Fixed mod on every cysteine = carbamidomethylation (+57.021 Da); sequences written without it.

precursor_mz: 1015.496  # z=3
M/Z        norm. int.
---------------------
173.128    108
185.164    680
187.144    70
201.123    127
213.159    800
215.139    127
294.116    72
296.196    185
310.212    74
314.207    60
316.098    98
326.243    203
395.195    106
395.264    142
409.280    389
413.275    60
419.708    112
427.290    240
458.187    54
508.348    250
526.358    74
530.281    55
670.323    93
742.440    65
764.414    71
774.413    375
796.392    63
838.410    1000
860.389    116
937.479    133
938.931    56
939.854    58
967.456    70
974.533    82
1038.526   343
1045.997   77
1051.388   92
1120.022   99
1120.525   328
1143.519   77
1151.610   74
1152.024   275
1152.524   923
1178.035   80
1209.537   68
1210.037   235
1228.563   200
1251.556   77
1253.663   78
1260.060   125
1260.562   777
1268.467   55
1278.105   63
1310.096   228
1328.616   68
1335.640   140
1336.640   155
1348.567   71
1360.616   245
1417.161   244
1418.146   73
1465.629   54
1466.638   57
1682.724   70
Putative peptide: VILTVTDPSADSNPGSTDTITVPAFQM[Oxidation]TK and a sodium ion in place of a proton (+21.982 Da), position not fixed by the fragments - 40%
Observed mass: 3043.466 Da
Ion assignments:
- internal TV-CO, 173.128
- a2, 185.164
- internal LT-CO, 187.144
- internal TV, 201.123
- b2, 213.159
- internal LT, 215.139
- internal LTV-H2O, 296.196
- internal LTV, 314.207
- b3, 326.243
- y3, 395.195
- b4-H2O, 409.280
- y7^2+, 419.708
- b4, 427.290
- internal PSADS, 458.187
- b5-H2O, 508.348
- b5, 526.358
- y5, 670.323
- y7-CH4SO, 774.413
- y7, 838.410
- y8, 937.479
- y9-CH4SO, 974.533
- y9, 1038.526
- y22-CH4SO^2+, 1120.022
- y22-NH3^2+, 1143.519
- y10, 1151.610
- y22^2+, 1152.024
- y23^2+, 1209.537
- y24-NH3^2+, 1251.556
- y24^2+, 1260.060

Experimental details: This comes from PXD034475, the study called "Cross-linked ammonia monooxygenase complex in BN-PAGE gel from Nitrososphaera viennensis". The specimen is from Nitrososphaera viennensis EN76. The sample: strain: EN76; material: membrane protein complex (ammonia monooxygenase band); treatment: DSSO cross-linking; medium: freshwater medium with ammonium chloride and pyruvate, continuous culture; extract: DDM membrane extract, BN-PAGE band 7. Digest: trypsin. Fragmentation: HCD; instrument: Q Exactive HF.